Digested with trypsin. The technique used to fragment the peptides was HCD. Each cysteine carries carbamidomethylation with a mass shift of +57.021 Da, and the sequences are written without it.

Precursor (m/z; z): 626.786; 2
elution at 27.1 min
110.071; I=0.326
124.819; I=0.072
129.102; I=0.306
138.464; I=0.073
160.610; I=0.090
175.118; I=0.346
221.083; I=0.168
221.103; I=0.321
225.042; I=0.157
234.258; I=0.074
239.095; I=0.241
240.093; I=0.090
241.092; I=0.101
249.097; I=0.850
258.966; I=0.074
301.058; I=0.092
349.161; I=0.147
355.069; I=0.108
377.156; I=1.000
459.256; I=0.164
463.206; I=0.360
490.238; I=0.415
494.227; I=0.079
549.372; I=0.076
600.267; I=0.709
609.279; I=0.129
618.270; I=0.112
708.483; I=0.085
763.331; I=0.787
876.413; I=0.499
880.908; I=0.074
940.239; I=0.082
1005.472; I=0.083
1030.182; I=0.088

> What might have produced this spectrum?
[Gln->pyro-Glu]-QHQLYHCQR (99%)

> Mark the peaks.
377.156  b3
249.097  b2
763.331  y5
600.267  y4
876.413  y6
490.238  b4
463.206  y3
175.118  y1
110.071  immonium H
221.103  a2
349.161  a3
618.270  precursor-NH3++
494.227  y7-NH3++

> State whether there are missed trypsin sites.
Zero missed sites.